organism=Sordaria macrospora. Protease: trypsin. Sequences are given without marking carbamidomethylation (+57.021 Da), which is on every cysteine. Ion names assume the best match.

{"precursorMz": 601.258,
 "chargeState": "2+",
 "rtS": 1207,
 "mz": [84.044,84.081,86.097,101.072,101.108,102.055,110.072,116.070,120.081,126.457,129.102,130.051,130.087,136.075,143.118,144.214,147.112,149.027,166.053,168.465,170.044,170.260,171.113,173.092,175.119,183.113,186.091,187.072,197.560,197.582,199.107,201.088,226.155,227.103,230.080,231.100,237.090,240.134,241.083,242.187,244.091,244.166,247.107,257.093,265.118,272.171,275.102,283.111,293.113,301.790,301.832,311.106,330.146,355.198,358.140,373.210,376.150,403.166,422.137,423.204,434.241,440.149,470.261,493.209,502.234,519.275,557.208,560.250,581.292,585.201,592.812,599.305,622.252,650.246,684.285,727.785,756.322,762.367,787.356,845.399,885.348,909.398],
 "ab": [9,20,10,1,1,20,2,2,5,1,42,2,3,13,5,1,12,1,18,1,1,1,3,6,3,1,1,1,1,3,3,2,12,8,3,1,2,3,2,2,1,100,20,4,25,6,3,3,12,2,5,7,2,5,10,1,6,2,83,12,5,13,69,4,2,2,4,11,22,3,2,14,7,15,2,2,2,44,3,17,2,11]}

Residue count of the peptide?
The peptide has 9 residues.

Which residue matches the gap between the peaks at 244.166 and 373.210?
The residue matching the gap of 129.044 is glutamate (E), residue mass 129.043.

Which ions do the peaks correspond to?
147.112 y1; 244.166 y2; 373.210 y3; 470.261 y4; 599.305 y5; 762.367 y6; 909.398 y7; 293.113 b2; 440.149 b3; 129.102 y1-H2O; 130.087 y1-NH3; 226.155 y2-H2O; 355.198 y3-H2O; 581.292 y5-H2O; 845.399 y7-CH4SO; 275.102 b2-H2O; 376.150 b3-CH4SO; 422.137 b3-H2O; 585.201 b4-H2O; 102.055 a1; 265.118 a2; 199.107 int EP-CO; 227.103 int EP; 283.111 int YM[Oxidation]-CO; 311.106 int YM[Oxidation]; 84.044 Imm-E-H2O; 84.081 Imm-K-NH3; 101.108 Imm-K; 136.075 Imm-Y

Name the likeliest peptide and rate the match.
{"EYM[Oxidation]YEPEPK": "near certain, 99%"}

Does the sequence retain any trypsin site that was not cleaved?
No missed cleavages.

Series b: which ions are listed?
b2 and b3.

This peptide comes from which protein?
coproporphyrinogen oxidase (SMACR_02306, A0A8S8ZYG4), residues 384 to 392.